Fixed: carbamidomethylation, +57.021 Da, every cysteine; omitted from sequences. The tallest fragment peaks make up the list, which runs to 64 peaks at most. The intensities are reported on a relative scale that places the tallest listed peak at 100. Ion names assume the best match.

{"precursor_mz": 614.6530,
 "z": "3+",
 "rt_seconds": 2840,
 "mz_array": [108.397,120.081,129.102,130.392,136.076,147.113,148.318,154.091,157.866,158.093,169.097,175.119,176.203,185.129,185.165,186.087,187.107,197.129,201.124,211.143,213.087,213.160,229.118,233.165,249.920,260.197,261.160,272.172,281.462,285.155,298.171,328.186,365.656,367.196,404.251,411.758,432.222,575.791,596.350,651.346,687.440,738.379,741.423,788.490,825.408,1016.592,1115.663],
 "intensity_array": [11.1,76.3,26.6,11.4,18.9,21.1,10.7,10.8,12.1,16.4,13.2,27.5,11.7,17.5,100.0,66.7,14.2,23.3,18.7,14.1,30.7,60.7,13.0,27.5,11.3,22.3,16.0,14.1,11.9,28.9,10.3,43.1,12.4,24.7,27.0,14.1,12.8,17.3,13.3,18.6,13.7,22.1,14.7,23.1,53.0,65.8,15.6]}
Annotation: y1 +K = 147.113; y3 +GY = 367.196; y6 +GNI = 651.346; y7 +S = 738.379; y8 +S = 825.408; y11++ +PDL = 575.791; b2 +AN = 186.087; b3 +V = 285.155; b4 +F = 432.222; y1-H2O = 129.102; a2 = 158.093; imm(F) = 120.081; imm(Y) = 136.076
Peptide call: ANVFIFPDLSSGNIGYK
Probability correct: 99%
Also possible: n/a
Modified residues: none
Formula: C86H128N20O25
Calculated monoisotopic mass: 1840.9359 Da
Precursor error: +0.7 ppm
Matched intensity: 35%
Bond coverage: 9 of 16

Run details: Sample conditions: organism: Homo sapiens; material: ancient dental calculus; protein fraction: insoluble (GuHCl). Proteins were digested with trypsin.